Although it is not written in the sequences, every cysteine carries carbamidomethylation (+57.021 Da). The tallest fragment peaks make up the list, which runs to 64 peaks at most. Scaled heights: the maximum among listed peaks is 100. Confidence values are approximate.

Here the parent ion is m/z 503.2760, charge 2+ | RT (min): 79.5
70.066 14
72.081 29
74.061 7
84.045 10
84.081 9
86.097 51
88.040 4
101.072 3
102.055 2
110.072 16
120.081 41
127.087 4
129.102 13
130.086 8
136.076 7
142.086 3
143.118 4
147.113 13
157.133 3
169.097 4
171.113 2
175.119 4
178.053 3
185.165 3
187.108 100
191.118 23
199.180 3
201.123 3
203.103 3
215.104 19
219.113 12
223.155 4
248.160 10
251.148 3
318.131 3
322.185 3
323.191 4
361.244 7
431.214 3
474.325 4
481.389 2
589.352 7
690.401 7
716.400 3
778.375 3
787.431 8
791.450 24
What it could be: {"DVTTDIITK": "99%"}
Cleavages seen: 7 of 8
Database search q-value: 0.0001
From protein: 3-isopropylmalate dehydrogenase (THAPSDRAFT_268875, B8C2I2)
Measured neutral mass: 1004.537 Da
Residues whose order the peaks leave open: D1-V2
What each peak is: 72.08 immonium V; 74.06 immonium T; 84.08 immonium K-NH3; 86.10 immonium L/I; 88.04 a1; 129.10 y1-H2O; 130.09 y1-NH3; 147.11 y1; 187.11 a2; 201.12 int. VT; 203.10 int. TT; 215.10 b2; 248.16 y2; 318.13 int. TTD; 361.24 y3; 431.21 int. TTDI; 474.33 y4; 589.35 y5; 690.40 y6; 791.45 y7

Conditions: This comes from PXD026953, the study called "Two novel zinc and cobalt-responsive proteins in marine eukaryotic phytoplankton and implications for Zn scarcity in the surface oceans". Log-phase biomass pooled from duplicate cultures; SDS/HEPES lysis, DTT/iodoacetamide, magnetic bead (SP3-like) cleanup, overnight trypsin digestion; reverse-phase LC-MS/MS on a Q Exactive, technical triplicate injections, spectral counting. Conditions of this sample: organism: Thalassiosira pseudonana; strain: CCMP1335; material: whole cells; treatment: zinc added (no cobalt); time: log phase; medium: EDTA-buffered trace metal seawater medium. The peptides come from proteins digested with trypsin. For these measurements the instrument was Q Exactive.